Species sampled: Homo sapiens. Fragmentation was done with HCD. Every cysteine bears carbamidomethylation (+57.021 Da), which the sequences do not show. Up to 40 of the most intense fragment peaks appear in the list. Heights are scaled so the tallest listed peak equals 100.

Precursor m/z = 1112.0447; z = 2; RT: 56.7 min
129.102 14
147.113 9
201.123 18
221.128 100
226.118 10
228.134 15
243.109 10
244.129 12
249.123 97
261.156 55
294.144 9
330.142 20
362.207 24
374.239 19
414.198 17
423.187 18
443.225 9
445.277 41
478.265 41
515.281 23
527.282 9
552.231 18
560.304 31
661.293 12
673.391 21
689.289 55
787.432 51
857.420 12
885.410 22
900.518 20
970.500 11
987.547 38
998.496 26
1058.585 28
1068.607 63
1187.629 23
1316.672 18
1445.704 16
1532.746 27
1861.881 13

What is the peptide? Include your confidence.
TFLSGGQSEEEASINLN[+0.9840]AINK
P(correct): 99%

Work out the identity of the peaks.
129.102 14 y1-H2O
147.113 9 y1
201.123 18 int(LS)
221.128 100 a2
226.118 10 n/a
228.134 15 int(IN)
243.109 10 int(GGQ)
244.129 12 y2-NH3
249.123 97 b2
261.156 55 y2
294.144 9 n/a
330.142 20 int(SGGQ)
362.207 24 b3
374.239 19 y3
414.198 17 int(NLN[+0.9840]A)
423.187 18 n/a
443.225 9 n/a
445.277 41 y4
478.265 41 n/a
515.281 23 n/a
527.282 9 n/a
552.231 18 n/a
560.304 31 y5
661.293 12 n/a
673.391 21 y6
689.289 55 n/a
787.432 51 y7
857.420 12 n/a
885.410 22 n/a
900.518 20 y8
970.500 11 n/a
987.547 38 y9
998.496 26 n/a
1058.585 28 y10
1068.607 63 n/a
1187.629 23 y11
1316.672 18 y12
1445.704 16 y13
1532.746 27 y14
1861.881 13 y18

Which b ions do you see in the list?
b2 and b3.

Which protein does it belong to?
Fructose-bisphosphate aldolase A (ALDOA, P04075), residues 269 to 289.